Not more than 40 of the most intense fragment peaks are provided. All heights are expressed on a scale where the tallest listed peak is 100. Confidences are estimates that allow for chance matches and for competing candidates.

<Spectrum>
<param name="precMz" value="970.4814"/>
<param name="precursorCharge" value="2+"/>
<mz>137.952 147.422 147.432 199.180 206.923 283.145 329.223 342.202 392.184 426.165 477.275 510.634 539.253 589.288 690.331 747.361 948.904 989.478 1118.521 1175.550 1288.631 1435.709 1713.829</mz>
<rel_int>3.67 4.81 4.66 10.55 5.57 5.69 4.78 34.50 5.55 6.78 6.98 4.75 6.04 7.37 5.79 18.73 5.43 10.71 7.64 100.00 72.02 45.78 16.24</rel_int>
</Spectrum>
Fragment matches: 589.288 y4 | 690.331 y5 | 747.361 y6 | 989.478 y8 | 1118.521 y9 | 1175.550 y10 | 1288.631 y11 | 1435.709 y12 | 342.202 b3 | 199.180 a2 | 392.184 int LDY | 426.165 int DYF | 539.253 int LDYF
What it could be:
- LLDYFLGEEIGTHYNR 0.99
Formula: C89H130N22O27
Calculated mass: 1938.9476 Da
Share of listed intensity explained: 84%
Measured neutral mass: 1938.948 Da
Order not shown by the fragments: L1-D3, E9-I10, H13-R16

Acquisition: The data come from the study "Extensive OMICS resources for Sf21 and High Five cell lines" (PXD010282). Organisms in this study: Spodoptera frugiperda and Trichoplusia ni. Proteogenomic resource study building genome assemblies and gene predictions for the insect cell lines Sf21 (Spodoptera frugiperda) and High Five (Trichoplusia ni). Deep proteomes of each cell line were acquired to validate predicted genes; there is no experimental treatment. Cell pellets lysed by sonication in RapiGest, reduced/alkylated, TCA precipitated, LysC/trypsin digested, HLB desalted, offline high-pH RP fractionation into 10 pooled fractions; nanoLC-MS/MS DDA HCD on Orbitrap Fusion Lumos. Recorded for this sample: strain: High Five; material: cells; extract: tryptic peptides, high pH reversed-phase prefractionated; method: MaxQuant Andromeda peak list, HCD FTMS. Proteolysis: trypsin. Multiply charged fragments may be listed at their singly charged m/z, since the data were charge-deconvoluted.